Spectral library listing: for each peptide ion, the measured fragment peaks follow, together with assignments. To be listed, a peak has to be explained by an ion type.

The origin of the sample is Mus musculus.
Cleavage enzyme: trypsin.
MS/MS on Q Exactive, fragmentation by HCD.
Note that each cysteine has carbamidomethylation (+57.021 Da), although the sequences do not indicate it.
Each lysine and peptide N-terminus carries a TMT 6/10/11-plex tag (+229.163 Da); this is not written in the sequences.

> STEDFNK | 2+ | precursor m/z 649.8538
230.170 / 999 (tag ion), 637.388 / 646 (y3+), 662.320 / 618 (b4+), 376.276 / 320 (y1+), 547.293 / 182 (b3+),
317.202 / 136 (b1+), 490.320 / 112 (y2+), 752.417 / 98 (y4+), 418.250 / 77 (b2+), 289.208 / 65 (a1+),
519.299 / 57 (a3+), 390.255 / 40 (a2+), 809.387 / 32 (b5+), 982.505 / 28 (y6+), 473.294 / 28 (y2-NH3+),
120.081 / 27 (immonium F), 923.433 / 27 (b6+), 881.459 / 26 (y5+), 640.852 / 26 (p-H2O++), 644.309 / 25 (b4-H2O+),
735.388 / 24 (y4-NH3+), 102.055 / 22 (immonium E), 620.364 / 21 (y3-NH3+), 400.241 / 10 (b2-H2O+)
Match probability: 99%

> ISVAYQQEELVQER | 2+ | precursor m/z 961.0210
230.170 / 999 (tag ion), 430.287 / 336 (b2+), 315.260 / 280 (a1+), 343.255 / 277 (b1+), 600.393 / 277 (b4+),
175.119 / 249 (y1+), 529.355 / 178 (b3+), 644.374 / 92 (y5+), 763.456 / 92 (b5+), 501.360 / 89 (a3+),
1579.779 / 88 (y13+ isotope), 136.076 / 88 (immonium Y), 1393.677 / 81 (y11+ isotope), 891.516 / 77 (b6+), 158.093 / 63 (y1-NH3+),
412.277 / 63 (b2-H2O+), 1578.776 / 62 (y13+), 1322.643 / 60 (y10+ isotope), 1392.671 / 59 (y11+), 511.345 / 59 (b3-H2O+),
402.292 / 53 (a2+), 1321.644 / 51 (y10+), 240.098 / 49 (internal QE-H2O), 258.109 / 47 (internal QE), 773.416 / 46 (y6+),
1278.662 / 44 (b9+ isotope), 241.082 / 43 (internal EE-H2O), 432.220 / 42 (y3+), 953.009 / 36 (p-NH3++ isotope), 1277.664 / 35 (b9+),
387.151 / 35 (internal QEE), 531.290 / 31 (y4+), 369.141 / 30 (internal QEE-H2O), 292.129 / 30 (internal YQ), 902.461 / 30 (y7+),
257.125 / 29 (internal QQ), 1158.584 / 27 (y9+), 952.505 / 25 (p-NH3++), 304.162 / 25 (y2+), 415.193 / 25 (y3-NH3+),
1019.576 / 24 (b7+), 1030.521 / 24 (y8+), 1148.615 / 24 (b8+), 735.461 / 24 (a5+), 101.072 / 23 (immonium Q),
1013.499 / 22 (y8-NH3+), 287.135 / 22 (y2-NH3+), 259.093 / 22 (internal EE), 1492.745 / 21 (y12+ isotope), 112.087 / 21 (immonium R-NH3),
572.394 / 17 (a4+), 1491.740 / 17 (y12+), 157.108 / 14 (y1-H2O+)
Match probability: 99%

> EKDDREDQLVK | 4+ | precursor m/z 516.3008
376.276 / 999 (y1+), 449.571 / 963 (b7+++), 230.171 / 913 (tag ion), 416.253 / 665 (b3++), 475.345 / 546 (y2+),
473.767 / 398 (b4++), 716.487 / 269 (y4+), 359.211 / 235 (b1+), 102.056 / 182 (immonium E), 699.462 / 175 (y4-NH3+),
368.213 / 165 (b5+++), 673.852 / 142 (b7++), 401.178 / 134 (internal DRE), 558.831 / 132 (y7++), 492.255 / 123 (b8+++),
588.430 / 122 (y3+), 665.339 / 119 (b7-NH3++), 831.501 / 104 (b3+), 608.327 / 96 (b6-NH3++ isotope), 698.476 / 94 (y4-H2O+),
112.087 / 86 (immonium R-NH3), 331.219 / 84 (a1+), 543.305 / 80 (b5-NH3++), 607.826 / 80 (b6-NH3++), 411.229 / 77 (b6+++),
101.072 / 65 (immonium Q), 729.368 / 35 (b8-NH3++)
Match probability: 99%